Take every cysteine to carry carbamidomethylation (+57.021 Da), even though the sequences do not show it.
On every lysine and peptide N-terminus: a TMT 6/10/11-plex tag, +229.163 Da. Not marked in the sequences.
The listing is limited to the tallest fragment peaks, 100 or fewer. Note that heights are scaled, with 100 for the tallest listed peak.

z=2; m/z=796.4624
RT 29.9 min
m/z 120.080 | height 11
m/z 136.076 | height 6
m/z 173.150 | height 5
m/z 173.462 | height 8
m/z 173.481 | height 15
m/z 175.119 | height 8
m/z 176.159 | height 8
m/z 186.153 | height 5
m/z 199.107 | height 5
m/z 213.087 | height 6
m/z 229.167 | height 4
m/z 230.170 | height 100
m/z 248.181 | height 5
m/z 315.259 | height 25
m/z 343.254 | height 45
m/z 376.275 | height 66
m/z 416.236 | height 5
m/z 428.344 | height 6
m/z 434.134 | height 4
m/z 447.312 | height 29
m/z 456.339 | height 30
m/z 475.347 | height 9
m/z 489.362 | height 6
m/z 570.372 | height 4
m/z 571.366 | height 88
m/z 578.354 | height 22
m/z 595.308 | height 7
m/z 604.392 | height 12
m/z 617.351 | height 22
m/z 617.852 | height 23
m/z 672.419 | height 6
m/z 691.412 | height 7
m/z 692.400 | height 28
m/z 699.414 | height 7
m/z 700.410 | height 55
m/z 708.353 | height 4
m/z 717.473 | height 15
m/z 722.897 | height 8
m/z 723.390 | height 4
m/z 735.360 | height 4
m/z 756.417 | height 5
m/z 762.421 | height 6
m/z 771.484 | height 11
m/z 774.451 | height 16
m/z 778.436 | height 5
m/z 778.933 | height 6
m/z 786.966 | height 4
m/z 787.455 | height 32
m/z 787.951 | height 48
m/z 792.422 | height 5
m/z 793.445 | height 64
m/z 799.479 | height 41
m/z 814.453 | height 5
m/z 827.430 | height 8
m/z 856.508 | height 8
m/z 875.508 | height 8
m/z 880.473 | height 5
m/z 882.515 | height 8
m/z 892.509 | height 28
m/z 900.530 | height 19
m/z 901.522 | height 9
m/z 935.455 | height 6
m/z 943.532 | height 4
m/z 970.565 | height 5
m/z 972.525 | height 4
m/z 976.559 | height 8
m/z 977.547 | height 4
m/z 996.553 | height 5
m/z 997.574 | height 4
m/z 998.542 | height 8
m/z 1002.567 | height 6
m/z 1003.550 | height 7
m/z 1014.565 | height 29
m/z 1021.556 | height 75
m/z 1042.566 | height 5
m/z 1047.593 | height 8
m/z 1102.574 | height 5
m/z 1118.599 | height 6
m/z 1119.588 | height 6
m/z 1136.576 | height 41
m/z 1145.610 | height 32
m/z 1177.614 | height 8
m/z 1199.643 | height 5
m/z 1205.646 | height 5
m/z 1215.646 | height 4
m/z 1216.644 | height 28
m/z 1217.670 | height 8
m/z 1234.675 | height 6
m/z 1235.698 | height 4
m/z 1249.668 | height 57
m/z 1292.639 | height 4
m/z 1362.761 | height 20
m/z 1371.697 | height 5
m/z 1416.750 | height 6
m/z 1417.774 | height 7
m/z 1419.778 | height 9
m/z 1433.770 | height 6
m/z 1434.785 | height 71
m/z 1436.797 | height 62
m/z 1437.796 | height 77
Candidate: LLDEVTNMAK
Confidence: near certain
Other possibilities: none close
Modifications: only the fixed ones | Error: +2.9 ppm | Explained intensity: 59% | Cleavages seen: 9 of 9 | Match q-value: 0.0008 | Protein's organism: Chlamydomonas reinhardtii | Precursor neutral mass: 1590.910 Da | Residues whose order the peaks leave open: none
Fragment assignments:
cleaved tag: 230.170
a1: 315.259
b1: 343.254
y1: 376.275
a2: 428.344
y2: 447.312
b2: 456.339
b3: 571.366
y3: 578.354
a4: 672.419
y4: 692.400
b4: 700.410
a5: 771.484
parent-H2O++: 787.455
parent-NH3++: 787.951
y5: 793.445
b5: 799.479
b6-H2O: 882.515
y6: 892.509
b6: 900.530
b7-H2O: 996.553
y7-H2O: 1003.550
b7: 1014.565
y7: 1021.556
y8: 1136.576
b8: 1145.610
b9: 1216.644
y9: 1249.668

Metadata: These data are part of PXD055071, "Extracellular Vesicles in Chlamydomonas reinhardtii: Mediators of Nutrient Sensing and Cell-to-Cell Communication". The biological material was derived from Chlamydomonas reinhardtii. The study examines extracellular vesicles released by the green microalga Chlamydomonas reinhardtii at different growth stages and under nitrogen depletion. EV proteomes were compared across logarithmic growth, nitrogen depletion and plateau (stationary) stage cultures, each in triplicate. The digest was prepared with trypsin. Run on Orbitrap Fusion, fragmented with HCD.